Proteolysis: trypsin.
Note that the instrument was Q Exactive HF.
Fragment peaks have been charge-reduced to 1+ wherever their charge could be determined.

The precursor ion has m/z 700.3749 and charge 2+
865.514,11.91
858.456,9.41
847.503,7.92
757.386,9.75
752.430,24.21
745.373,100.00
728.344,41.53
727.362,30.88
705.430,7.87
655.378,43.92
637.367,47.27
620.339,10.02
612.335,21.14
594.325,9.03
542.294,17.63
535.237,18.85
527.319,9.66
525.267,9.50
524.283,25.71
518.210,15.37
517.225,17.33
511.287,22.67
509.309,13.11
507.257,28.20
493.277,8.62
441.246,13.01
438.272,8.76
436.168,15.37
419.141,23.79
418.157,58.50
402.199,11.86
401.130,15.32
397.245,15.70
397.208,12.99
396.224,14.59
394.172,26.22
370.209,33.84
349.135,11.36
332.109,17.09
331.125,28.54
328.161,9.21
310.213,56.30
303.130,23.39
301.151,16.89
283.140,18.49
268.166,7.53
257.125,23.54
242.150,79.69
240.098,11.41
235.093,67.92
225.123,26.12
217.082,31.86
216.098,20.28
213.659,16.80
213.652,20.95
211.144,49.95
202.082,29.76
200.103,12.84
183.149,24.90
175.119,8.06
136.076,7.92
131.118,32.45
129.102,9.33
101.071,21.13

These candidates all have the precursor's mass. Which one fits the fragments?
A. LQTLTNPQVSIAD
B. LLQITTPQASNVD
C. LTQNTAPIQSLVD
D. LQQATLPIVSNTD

D.

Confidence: very high, 99%
Peak labels: 235.093 = y2+ +TD, 349.135 = y3+ +N, 436.168 = y4+ +S, 535.237 = y5+ +V, 745.373 = y7+ +PI, 858.456 = y8+ +L, 242.150 = b2+ +LQ, 370.209 = b3+ +Q, 441.246 = b4+ +A, 542.294 = b5+ +T, 655.378 = b6+ +L, 752.430 = b7+ +P, 865.514 = b8+ +I, 217.082 = y2-H2O+, 331.125 = y3-H2O+, 332.109 = y3-NH3+, 418.157 = y4-H2O+, 419.141 = y4-NH3+, 517.225 = y5-H2O+, 518.210 = y5-NH3+, 727.362 = y7-H2O+, 728.344 = y7-NH3+, 225.123 = b2-NH3+, 524.283 = b5-H2O+, 525.267 = b5-NH3+, 637.367 = b6-H2O+, 847.503 = b8-H2O+, 183.149 = int LP-CO, 200.103 = int QA, 202.082 = int SN, 211.144 = int LP, 216.098 = int NT, 257.125 = int QQ, 283.140 = int QAT-H2O, 301.151 = int QAT, 303.130 = int SNT, 310.213 = int PIV, 328.161 = int QQA, 397.245 = int PIVS, 402.199 = int VSNT, 511.287 = int PIVSN, 612.335 = int PIVSNT, 101.071 = immonium Q